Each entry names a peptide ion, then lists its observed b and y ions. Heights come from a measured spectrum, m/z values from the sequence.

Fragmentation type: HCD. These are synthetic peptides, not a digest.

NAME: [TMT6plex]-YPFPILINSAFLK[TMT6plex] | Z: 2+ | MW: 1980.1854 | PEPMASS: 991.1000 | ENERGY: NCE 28
Ion m/z	Relative	ion
376.276	22	y1
393.234	100	b1
489.360	9	y2
490.286	6	b2
636.428	9	y3
637.355	28	b3
672.926	14	y10²⁺
707.465	6	y4
794.497	7	y5
794.987	30	y12²⁺
847.492	10	b5
908.540	20	y6
960.576	7	b6
1021.624	12	y7
1073.660	7	b7
1134.708	14	y8
1274.735	5	b9
1344.845	27	y10
1588.966	48	y12
1605.924	6	b12

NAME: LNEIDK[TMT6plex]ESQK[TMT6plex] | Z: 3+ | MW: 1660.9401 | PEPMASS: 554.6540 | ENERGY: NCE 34
Ion m/z	Relative	ion
228.134	33	b2
296.187	1	y3²⁺
357.177	37	b3
376.276	22	y1
471.777	1	b6²⁺
504.334	23	y2
536.298	2	b7²⁺
539.337	44	y5²⁺
579.814	1	b8²⁺
585.288	1	b5
591.366	37	y3
596.851	100	y6²⁺
653.393	59	y7²⁺
717.914	62	y8²⁺
720.409	19	y4
774.935	24	y9²⁺

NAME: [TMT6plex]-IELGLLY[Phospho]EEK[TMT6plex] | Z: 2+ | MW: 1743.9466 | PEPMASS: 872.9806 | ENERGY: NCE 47
Ion m/z	Relative	ion
343.254	67	b1
376.276	41	y1
472.297	100	b2
505.318	20	y2
585.381	24	b3
634.361	11	y3
642.402	63	b4
755.486	27	b5
868.570	10	b6
877.391	4	y4
990.475	4	y5

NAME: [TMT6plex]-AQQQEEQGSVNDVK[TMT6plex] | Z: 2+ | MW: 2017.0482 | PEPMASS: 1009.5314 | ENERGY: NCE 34
Ion m/z	Relative	ion
301.207	28	b1
376.276	68	y1
429.266	24	b2
475.344	100	y2
557.324	28	b3
590.371	14	y3
685.383	15	b4
704.414	21	y4
803.482	7	y5
814.426	25	b5
890.514	11	y6
943.468	29	b6
947.536	23	y7
1071.527	17	b7
1075.594	11	y8
1128.548	9	b8
1204.637	11	y9
1215.580	11	b9
1314.649	9	b10
1333.680	9	y10
1428.692	9	b11
1461.738	7	y11
1543.719	36	b12
1642.787	8	b13

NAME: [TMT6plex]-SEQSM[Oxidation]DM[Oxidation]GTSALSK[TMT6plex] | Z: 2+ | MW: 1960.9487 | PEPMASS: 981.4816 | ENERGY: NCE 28
Ion m/z	Relative	ion
317.202	20	b1
376.276	58	y1
446.245	51	b2
463.308	75	y2
574.303	43	b3
576.392	34	y3
647.429	28	y4
661.335	23	b4
734.461	33	y5
808.371	14	b5
823.384	5	y13²⁺
835.509	9	y6
892.530	26	y7
923.398	100	b6
1039.566	68	y8
1070.433	8	b7
1127.455	4	b8
1154.592	10	y9
1388.660	7	y11
1499.656	9	b12

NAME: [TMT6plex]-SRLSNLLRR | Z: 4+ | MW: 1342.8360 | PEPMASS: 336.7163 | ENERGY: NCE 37
Ion m/z	Relative	ion
175.119	100	y1
222.656	3	y3²⁺
237.155	26	b2²⁺
279.198	10	y4²⁺
293.697	5	b3²⁺
317.202	13	b1
331.220	3	y2
336.219	7	y5²⁺
337.213	14	b4²⁺
379.735	35	y6²⁺
394.235	60	b5²⁺
436.277	23	y7²⁺
450.777	5	b6²⁺
473.303	3	b2
507.319	3	b7²⁺
758.463	4	y6
787.462	9	b5

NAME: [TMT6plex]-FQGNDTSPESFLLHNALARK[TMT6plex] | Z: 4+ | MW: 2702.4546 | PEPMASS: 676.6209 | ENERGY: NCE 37
Ion m/z	Relative	ion
346.884	7	y7³⁺
376.276	35	y1
377.239	24	b1
384.579	3	y8³⁺
394.271	5	y5²⁺
451.293	17	y6²⁺
471.296	4	y10³⁺
500.307	5	y11³⁺
505.297	31	b2
519.822	57	y7²⁺
562.319	16	b3
575.672	25	y13³⁺
576.364	61	y8²⁺
603.414	8	y3
632.906	59	y9²⁺
706.440	31	y10²⁺
749.956	89	y11²⁺
791.389	58	b5
814.478	37	y12²⁺
863.004	100	y13²⁺
892.436	25	b6
901.578	10	y6
906.520	18	y14²⁺
979.468	38	b7
1038.637	7	y7
1151.721	5	y8

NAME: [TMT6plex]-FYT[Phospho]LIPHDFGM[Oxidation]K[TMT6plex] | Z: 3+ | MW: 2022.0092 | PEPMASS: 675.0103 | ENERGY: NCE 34
Ion m/z	Relative	ion
376.276	14	y1
377.239	6	b1
490.247	20	y6²⁺
523.311	4	y2
538.773	100	y7²⁺
540.302	8	b2
591.302	2	b7²⁺
595.315	3	y8²⁺
648.815	5	b8²⁺
651.858	1	y9²⁺
721.316	1	b3
727.401	19	y4
834.400	4	b4
842.428	25	y5
947.484	20	b5
979.487	6	y6
1076.540	6	y7